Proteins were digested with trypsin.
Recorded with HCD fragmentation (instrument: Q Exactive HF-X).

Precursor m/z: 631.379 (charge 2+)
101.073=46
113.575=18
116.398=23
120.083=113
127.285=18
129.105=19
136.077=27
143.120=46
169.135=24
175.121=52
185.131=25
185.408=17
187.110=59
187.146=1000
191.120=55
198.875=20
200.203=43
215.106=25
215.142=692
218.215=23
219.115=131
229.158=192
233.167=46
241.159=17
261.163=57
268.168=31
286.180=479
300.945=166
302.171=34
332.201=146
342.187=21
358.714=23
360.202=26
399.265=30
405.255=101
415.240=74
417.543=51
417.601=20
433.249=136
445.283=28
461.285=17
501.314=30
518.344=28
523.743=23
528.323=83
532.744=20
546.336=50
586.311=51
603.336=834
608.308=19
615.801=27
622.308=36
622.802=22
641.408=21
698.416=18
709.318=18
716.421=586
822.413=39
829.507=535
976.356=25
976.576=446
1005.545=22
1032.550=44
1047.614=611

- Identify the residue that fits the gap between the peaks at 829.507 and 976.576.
  Peak-to-peak difference 147.069; matches phenylalanine (F), residue mass 147.068.

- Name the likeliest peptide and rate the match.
  TLAFILPMLSR [confident]

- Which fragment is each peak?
  187.146: a2
603.336: y5
215.142: b2
1047.614: y9
716.421: y6
829.507: y7
286.180: b3
976.576: y8
332.201: internal LAF
433.249: b4
219.115: internal AF
120.083: imm. F
405.255: a4
528.323: b5-H2O
415.240: b4-H2O
261.163: internal FI
191.120: internal AF-CO
175.121: y1
586.311: y5-NH3
546.336: b5
233.167: internal FI-CO
302.171: y5²⁺
268.168: b3-H2O
518.344: a5
445.283: internal LAFI
185.131: internal LA
358.714: y6²⁺
641.408: b6-H2O
342.187: internal LPM
698.416: y6-H2O